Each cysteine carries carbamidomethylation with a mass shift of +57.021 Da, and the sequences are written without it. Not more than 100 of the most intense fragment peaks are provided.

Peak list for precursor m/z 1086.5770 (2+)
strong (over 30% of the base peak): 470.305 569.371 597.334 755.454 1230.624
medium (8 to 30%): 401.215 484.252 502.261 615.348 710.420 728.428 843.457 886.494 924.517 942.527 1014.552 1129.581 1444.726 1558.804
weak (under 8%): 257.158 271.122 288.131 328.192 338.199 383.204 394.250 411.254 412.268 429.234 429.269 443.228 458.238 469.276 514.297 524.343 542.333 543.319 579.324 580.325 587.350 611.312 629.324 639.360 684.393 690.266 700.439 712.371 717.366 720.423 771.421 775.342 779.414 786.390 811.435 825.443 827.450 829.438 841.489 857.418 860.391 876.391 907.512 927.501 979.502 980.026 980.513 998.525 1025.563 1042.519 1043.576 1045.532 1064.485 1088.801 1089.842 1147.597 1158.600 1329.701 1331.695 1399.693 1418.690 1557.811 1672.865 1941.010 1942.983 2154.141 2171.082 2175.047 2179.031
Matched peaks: y4 at 470.305; y5 at 569.371; y6 at 755.454; y7 at 886.494; y8 at 1014.552; y9 at 1129.581; y10 at 1230.624; y11 at 1329.701; y12 at 1444.726; y13 at 1557.811; y13++ at 779.414; y16++ at 979.502; b3 at 401.215; b4 at 502.261; b5 at 615.348; b6 at 728.428; b7 at 843.457; b8 at 942.527; b9 at 1043.576; b10 at 1158.600; y2-NH3 at 257.158; y16-NH3 at 1941.010; b3-H2O at 383.204; b4-H2O at 484.252; b5-H2O at 597.334; b6-H2O at 710.420; b7-H2O at 825.443; b8-H2O at 924.517; b9-H2O at 1025.563; b12-H2O at 1399.693; a5 at 587.350; a6 at 700.439; internal WT at 288.131; internal LDVT at 429.234; internal LWTI at 514.297
Suggested sequence: TLWTILDVTDQMWVPVVR - very strong, 99%
Modifications: none
Formula: C101H158N24O27S
Precursor error: -2.5 ppm
From protein: Phosphoglycerate mutase 2 (Pgam2, O70250)
Observed mass: 2171.139 Da
Order not fixed by the main ion series: T1-L2, P15-R18

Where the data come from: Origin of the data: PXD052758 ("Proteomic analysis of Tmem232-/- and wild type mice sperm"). Sample origin: Mus musculus. Sample details: material: sperm from caudal epididymis; time: 8 weeks old; multiplexed genotypes: Tmem232 knockout and wild type. enzyme=trypsin. The spectra were recorded on timsTOF Pro. The software merged each recognised isotope cluster into one peak at charge 1.